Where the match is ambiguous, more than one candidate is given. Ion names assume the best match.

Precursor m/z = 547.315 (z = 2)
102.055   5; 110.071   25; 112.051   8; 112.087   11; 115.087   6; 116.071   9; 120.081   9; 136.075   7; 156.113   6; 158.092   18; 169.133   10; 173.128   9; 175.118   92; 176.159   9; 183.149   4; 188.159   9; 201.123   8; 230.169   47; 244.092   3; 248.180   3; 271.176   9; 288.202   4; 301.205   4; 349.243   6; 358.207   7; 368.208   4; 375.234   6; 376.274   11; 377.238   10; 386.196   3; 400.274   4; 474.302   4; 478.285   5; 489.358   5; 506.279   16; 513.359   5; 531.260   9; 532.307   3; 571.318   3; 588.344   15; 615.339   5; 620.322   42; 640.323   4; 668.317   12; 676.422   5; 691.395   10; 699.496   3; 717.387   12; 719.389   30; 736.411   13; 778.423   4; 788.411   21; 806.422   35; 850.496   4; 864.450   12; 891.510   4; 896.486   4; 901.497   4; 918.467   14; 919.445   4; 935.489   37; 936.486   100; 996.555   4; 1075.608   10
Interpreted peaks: 102.055: imm E, 112.087: imm R-17, 120.081: imm F, 158.092: y1-17, 173.128: internal SL-28, 175.118: y1, 201.123: internal SL, 230.169: tag ion, 244.092: internal EN, 271.176: y2-17, 288.202: y2, 349.243: a1, 358.207: y3-17, 375.234: y3, 377.238: b1, 474.302: y4, 478.285: a2, 506.279: b2, 571.318: y5-17, 588.344: y5, 620.322: b3, 691.395: a4, 717.387: y6, 719.389: b4, 778.423: a5, 788.411: b5-18, 806.422: b5, 901.497: b6-18
Candidates, best first:
- (tmt)-FENVSLR	99%
Mods: a TMT 6/10/11-plex tag on the N-terminus
Molecular formula: C46[13C]4H81N12[15N]O14
Bond coverage: 6 of 6
Protein's organism: Nematostella vectensis
Order not fixed by the main ion series: none

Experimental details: Biological source: Nematostella vectensis. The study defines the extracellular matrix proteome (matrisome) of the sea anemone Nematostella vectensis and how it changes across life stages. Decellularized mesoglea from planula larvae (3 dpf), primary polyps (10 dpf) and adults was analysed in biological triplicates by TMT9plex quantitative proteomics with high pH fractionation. Sample details: material: decellularized mesoglea (extracellular matrix). Cleavage enzyme: trypsin. The instrument used was Q Exactive.